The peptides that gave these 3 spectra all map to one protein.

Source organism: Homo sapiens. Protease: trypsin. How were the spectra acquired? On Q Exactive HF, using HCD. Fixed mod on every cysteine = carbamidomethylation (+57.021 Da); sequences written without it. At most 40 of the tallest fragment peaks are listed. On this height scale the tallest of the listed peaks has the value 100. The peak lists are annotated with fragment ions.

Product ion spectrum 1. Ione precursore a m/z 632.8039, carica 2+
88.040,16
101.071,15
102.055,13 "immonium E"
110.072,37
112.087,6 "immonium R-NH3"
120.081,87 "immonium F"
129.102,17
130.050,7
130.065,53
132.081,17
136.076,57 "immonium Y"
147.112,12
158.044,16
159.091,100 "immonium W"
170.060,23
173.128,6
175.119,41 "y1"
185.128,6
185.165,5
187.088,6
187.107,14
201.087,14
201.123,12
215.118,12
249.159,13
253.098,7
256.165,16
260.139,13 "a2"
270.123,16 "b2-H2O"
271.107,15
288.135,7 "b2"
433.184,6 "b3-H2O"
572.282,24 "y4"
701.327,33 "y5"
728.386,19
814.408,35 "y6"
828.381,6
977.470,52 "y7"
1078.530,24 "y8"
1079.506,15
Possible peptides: {"WTYIEFYSR": "99%"}

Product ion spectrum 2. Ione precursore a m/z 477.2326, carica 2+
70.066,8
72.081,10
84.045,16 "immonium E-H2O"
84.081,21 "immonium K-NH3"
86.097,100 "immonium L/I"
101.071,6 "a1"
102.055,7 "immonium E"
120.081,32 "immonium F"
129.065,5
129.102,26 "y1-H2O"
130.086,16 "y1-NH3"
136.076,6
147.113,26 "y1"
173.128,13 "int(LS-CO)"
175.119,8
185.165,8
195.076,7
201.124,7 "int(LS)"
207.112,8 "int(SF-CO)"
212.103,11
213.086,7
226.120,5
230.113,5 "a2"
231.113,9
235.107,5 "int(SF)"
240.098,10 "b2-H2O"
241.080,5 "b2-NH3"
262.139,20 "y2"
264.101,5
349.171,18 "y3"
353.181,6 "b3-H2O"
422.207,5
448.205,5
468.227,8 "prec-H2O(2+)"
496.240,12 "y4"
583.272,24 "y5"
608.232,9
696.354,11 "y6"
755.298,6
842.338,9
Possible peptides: {"QELSFSDK": "99%"}

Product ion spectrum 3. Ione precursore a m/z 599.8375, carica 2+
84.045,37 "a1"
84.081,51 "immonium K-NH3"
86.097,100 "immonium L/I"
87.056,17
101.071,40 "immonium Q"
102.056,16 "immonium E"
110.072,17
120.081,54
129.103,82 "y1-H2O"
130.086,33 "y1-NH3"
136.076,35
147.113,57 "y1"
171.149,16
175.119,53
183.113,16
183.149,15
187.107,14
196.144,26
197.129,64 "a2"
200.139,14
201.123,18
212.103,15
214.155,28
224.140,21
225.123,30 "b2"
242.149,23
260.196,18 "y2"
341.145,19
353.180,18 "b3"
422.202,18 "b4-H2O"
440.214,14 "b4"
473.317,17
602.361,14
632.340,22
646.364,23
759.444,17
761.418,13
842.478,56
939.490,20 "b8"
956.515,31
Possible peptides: {"(pyro)-QIQSLKEEIK": "99%"}

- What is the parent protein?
  Unconventional myosin-Vc (MYO5C, Q9NQX4).